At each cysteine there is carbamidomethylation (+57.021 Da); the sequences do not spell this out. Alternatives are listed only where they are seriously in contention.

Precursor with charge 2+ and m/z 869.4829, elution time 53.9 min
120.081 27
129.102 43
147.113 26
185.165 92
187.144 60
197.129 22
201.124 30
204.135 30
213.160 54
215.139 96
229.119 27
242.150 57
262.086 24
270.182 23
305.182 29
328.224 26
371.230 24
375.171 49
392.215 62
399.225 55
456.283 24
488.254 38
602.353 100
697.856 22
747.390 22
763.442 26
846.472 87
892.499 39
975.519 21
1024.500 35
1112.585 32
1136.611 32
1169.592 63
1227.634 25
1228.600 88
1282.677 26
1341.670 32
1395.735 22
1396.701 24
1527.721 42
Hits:
#1 TLIQLGHEPFPLSTGK | near certain
Formula: C80H128N20O23 | Calculated monoisotopic mass: 1736.9461 Da | Bond coverage: 12 of 15 | Residues whose order the peaks leave open: T1-L2, P9-F10, P11-L12
Ion assignments:
120.081 27 imm(F)
129.102 43 y1-H2O
147.113 26 y1
185.165 92 unassigned
187.144 60 a2
197.129 22 b2-H2O
201.124 30 int(LS)
204.135 30 y2
213.160 54 unassigned
215.139 96 b2
229.119 27 unassigned
242.150 57 int(IQ)
262.086 24 unassigned
270.182 23 unassigned
305.182 29 y3
328.224 26 b3
371.230 24 unassigned
375.171 49 unassigned
392.215 62 y4
399.225 55 unassigned
456.283 24 b4
488.254 38 unassigned
602.353 100 y6
697.856 22 unassigned
747.390 22 unassigned
763.442 26 b7
846.472 87 y8
892.499 39 unassigned
975.519 21 y9
1024.500 35 unassigned
1112.585 32 y10
1136.611 32 b10
1169.592 63 y11
1227.634 25 unassigned
1228.600 88 unassigned
1282.677 26 y12
1341.670 32 unassigned
1395.735 22 unassigned
1396.701 24 unassigned
1527.721 42 unassigned
Further peaks fit a co-eluting peptide: IVGEIGFNYTEEQLK (2+, m/z 870.45): b2 213.16, b3 270.18, b4 399.23, y6 747.39, y8 1024.50, y11 1341.67

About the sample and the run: The digestion used trypsin. Fragmented by HCD.